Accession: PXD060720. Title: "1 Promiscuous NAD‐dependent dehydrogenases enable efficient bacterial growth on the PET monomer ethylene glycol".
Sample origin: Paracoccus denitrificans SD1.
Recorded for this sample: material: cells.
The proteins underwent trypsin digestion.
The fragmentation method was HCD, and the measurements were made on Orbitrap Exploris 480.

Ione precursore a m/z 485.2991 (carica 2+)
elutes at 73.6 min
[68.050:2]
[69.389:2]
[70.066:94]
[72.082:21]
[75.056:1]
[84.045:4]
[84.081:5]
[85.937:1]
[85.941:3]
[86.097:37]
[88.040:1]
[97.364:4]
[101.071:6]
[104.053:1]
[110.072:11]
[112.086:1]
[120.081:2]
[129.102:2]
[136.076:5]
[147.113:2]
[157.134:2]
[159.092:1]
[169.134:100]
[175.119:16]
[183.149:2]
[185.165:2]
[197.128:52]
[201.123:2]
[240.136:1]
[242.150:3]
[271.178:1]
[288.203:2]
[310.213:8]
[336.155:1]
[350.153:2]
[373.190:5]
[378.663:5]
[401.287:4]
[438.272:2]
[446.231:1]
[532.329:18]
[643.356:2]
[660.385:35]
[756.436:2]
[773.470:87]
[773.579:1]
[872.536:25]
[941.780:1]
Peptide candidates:
* PVLQMILR, confident
Modified residues: none
Molecular formula: C44H80N12O10S
Monoisotopic mass: 968.5841 Da
Precursor mass error: -0.5 ppm
Share of listed intensity explained: 89%
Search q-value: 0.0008
Protein: Small ribosomal subunit protein uS9 (rpsI, A1B6B0)
Position in protein: 71-78
Species: Paracoccus denitrificans
Observed mass: 968.584 Da
Order taken from the database: none
Ions assigned: imm P (70.066), imm V (72.082), imm Q-NH3 (84.045), imm L/I (86.097), imm Q (101.071), imm M (104.053), imm R-NH3 (112.086), a2 (169.134), y1 (175.119), b2 (197.128), int LQ (242.150), y2-NH3 (271.178), y2 (288.203), b3 (310.213), int LQM (373.190), y3 (401.287), b4 (438.272), y4 (532.329), y5-NH3 (643.356), y5 (660.385), y6-NH3 (756.436), y6 (773.470), y7 (872.536)